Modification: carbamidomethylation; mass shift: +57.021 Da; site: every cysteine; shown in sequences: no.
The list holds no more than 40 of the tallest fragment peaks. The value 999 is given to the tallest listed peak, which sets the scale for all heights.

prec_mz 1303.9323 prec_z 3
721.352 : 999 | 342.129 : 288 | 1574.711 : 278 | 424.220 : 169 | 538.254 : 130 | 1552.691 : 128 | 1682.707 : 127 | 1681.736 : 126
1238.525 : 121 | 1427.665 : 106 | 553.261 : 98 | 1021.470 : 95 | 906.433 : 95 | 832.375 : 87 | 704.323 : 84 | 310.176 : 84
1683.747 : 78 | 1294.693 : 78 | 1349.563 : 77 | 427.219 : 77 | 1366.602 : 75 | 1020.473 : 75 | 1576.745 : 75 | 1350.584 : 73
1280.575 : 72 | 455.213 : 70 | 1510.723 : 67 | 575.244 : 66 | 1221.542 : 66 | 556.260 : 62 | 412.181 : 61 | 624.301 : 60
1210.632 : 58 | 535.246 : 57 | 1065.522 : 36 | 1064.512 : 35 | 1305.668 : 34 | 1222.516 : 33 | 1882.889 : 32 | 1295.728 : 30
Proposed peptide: DKVSLTCM[+15.9949]ITDFFPEDITVEWQW[+31.9898]NGQPAENYK (about even, 40%)
Precursor neutral mass: 3908.775 Da
Marked peaks:
310.176 → y2
342.129 → int(PED)
412.181 → int(PAEN)
424.220 → y3
455.213 → int(PEDI)
535.246 → y4-H2O
553.261 → y4
556.260 → int(PEDIT)
575.244 → int(PAENY)
624.301 → y5
704.323 → y6-NH3
721.352 → y6
832.375 → y7-NH3
906.433 → y8
1020.473 → y9
1021.470 → y9 iso1
1064.512 → b9
1065.522 → b9 iso1
1280.575 → b11
1349.563 → y11-NH3
1366.602 → y11
1427.665 → b12
1510.723 → b13-CH4SO
1552.691 → y12
1574.711 → b13
1681.736 → y13

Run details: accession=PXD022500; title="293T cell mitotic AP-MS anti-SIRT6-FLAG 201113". The biological material was derived from Homo sapiens. Recorded for this sample: strain: HEK293T; material: cells; treatment: paclitaxel (mitotic arrest); time: mitosis; medium: DMEM with 10% fetal bovine serum; extract: anti-FLAG immunoprecipitation, in-gel digest. Proteolytic enzyme: trypsin. Run on Q Exactive HF, fragmented with HCD.